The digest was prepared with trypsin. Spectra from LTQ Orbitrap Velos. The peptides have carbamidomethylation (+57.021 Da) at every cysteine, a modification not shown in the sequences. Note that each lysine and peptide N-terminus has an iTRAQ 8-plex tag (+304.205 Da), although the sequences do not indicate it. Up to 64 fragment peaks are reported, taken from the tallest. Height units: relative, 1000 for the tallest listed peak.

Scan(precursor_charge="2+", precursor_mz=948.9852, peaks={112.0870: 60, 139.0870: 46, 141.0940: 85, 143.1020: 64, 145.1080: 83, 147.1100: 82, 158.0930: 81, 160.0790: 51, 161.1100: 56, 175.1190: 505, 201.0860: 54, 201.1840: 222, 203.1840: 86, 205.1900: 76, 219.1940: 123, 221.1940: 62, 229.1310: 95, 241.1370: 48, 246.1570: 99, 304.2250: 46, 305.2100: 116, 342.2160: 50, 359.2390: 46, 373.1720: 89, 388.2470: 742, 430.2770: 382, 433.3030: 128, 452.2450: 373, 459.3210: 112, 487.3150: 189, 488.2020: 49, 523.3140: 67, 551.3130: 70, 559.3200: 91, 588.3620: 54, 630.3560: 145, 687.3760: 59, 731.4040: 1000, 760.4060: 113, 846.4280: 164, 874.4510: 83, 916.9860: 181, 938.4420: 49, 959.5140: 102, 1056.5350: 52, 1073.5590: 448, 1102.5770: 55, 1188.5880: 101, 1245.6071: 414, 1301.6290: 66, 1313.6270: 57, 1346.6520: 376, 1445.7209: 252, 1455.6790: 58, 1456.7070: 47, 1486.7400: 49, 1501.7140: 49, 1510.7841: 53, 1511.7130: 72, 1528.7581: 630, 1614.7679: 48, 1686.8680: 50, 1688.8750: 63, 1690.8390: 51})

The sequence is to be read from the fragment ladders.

The precursor sits at m/z 948.9852 with charge 2+, so the neutral mass is 1895.956 Da.

Start at 19.018 (water plus a proton) and follow the y series from the C-terminus:
y1 175.1190: +156.1012 = R
y2 246.1570: +71.0380 = A
y3 359.2390: +113.0820 = L/I
y4 430.2770: +71.0380 = A
y5 559.3200: +129.0430 = E
y6 630.3560: +71.0360 = A
y7 731.4040: +101.0480 = T
y8 846.4280: +115.0240 = D
y9 959.5140: +113.0860 = L/I
y10 1073.5590: +114.0450 = N
y11 1188.5880: +115.0290 = D
y12 1245.6071: +57.0191 = G
y13 1346.6520: +101.0449 = T
y14 1445.7209: +99.0689 = V
Last y ion to whole peptide (MH+): 451.24 = M(+15.99) with the terminal +304.21

Stepping through the b ions from the N-terminus, beginning from a proton (1.007):
b1 452.2450: +451.2377 = M(+15.99) with the terminal +304.21
b2 551.3130: +99.0680 = V

The match is the peptide M(+15.99)VTGDNLDTAEAIAR. Its calculated mass is 1895.957 Da. Telling L from I takes more than these masses.

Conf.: 99%
Peak assignments: 112.0870 immonium R-17, 158.0930 y1-17, 175.1190 y1, 201.0860 AE internal, 229.1310 y2-17, 246.1570 y2, 305.2100 intact tag, 342.2160 y3-17, 359.2390 y3, 373.1720 VTGD internal, 430.2770 y4, 452.2450 b1, 487.3150 b2-64, 523.3140 a2, 551.3130 b2, 559.3200 y5, 588.3620 b3-64, 630.3560 y6, 731.4040 y7, 846.4280 y8, 874.4510 b6-64, 916.9860 precursor-64^2, 959.5140 y9, 1056.5350 y10-17, 1073.5590 y10, 1188.5880 y11, 1245.6071 y12, 1346.6520 y13, 1445.7209 y14